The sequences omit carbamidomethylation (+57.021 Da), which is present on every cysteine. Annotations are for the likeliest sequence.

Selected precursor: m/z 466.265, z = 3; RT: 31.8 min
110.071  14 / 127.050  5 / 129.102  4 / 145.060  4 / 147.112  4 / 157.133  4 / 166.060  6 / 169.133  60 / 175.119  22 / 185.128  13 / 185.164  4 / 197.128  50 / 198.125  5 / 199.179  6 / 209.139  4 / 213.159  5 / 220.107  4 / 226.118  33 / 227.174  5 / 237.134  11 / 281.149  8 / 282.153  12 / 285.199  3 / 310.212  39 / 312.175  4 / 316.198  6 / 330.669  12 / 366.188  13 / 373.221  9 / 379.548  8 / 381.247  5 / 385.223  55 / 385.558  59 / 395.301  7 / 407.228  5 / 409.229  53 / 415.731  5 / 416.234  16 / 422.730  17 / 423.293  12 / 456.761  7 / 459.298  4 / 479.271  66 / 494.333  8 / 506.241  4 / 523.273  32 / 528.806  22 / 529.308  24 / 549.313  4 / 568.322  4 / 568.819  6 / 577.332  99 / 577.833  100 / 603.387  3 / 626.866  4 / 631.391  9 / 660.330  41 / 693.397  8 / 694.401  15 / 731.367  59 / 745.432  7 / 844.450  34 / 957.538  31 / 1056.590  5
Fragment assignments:
* 175.12 = y1 +R
* 312.18 = y2 +H
* 409.23 = y3 +P
* 523.27 = y4 +N
* 660.33 = y5 +H
* 330.67 = y5²⁺
* 731.37 = y6 +A
* 366.19 = y6²⁺
* 844.45 = y7 +L
* 422.73 = y7²⁺
* 957.54 = y8 +L
* 479.27 = y8²⁺
* 528.81 = y9²⁺ +V
* 577.33 = y10²⁺ +P
* 385.22 = y10³⁺
* 626.87 = y11²⁺ +V
* 145.06 = b2 +GS
* 506.24 = y4-NH3
* 568.82 = y10-NH3²⁺
* 127.05 = b2-H2O
* 226.12 = b3-H2O
* 157.13 = internal LA-CO
* 169.13 = internal VP-CO
* 185.13 = internal LA
* 185.16 = internal VL-CO
* 197.13 = internal VP
* 199.18 = internal LL-CO
* 213.16 = internal VL
* 227.17 = internal LL
* 310.21 = internal PVL
* 423.29 = internal PVLL
* 494.33 = internal PVLLA
* 631.39 = internal PVLLAH
* 110.07 = imm H
* 385.56 = y10³⁺ 13C
* 529.31 = y9²⁺ 13C
* 577.83 = y10²⁺ 13C
Rank 1: GSVPVLLAHNPHR
Est. probability: 0.99
Calculated mass: 1395.7735 Da
Backbone bonds with an ion: 11 of 12
Protein's organism: Homo sapiens
Observed mass: 1395.773 Da

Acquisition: Sample: Homo sapiens. Precursor fragmentation: HCD.